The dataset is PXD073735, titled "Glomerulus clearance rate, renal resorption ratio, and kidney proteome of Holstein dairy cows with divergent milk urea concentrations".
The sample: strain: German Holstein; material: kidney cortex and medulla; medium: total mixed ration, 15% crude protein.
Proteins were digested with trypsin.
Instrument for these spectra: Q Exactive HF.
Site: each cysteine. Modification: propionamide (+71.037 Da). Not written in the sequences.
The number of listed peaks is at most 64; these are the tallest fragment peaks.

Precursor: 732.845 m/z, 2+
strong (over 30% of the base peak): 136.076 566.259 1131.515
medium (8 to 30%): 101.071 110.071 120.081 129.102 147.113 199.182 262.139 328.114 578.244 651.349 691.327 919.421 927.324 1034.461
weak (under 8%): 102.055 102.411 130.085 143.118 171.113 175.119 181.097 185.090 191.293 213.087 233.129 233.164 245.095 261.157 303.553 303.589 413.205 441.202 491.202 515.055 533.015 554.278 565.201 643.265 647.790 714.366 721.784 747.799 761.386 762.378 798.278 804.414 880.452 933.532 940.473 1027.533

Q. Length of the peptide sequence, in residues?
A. Peptide length = 13 residues.

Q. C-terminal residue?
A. Lysine [K].

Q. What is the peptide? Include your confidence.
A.
- IGYPDDIISNDDK (secure, 99%)

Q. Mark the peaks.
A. 129.102 -> y1-H2O; 130.085 -> y1-NH3; 136.076 -> Imm-Y; 143.118 -> a2; 147.113 -> y1; 171.113 -> b2; 185.090 -> internal-PD-CO; 213.087 -> internal-PD; 262.139 -> y2; 328.114 -> internal-PDD; 491.202 -> y4; 554.278 -> internal-PDDII; 566.259 -> y10 2+; 578.244 -> y5; 643.265 -> b6-H2O; 647.790 -> y11 2+; 691.327 -> y6; 804.414 -> y7; 919.421 -> y8; 1034.461 -> y9; 1131.515 -> y10

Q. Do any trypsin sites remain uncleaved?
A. There are none.

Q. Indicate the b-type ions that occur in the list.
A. b2.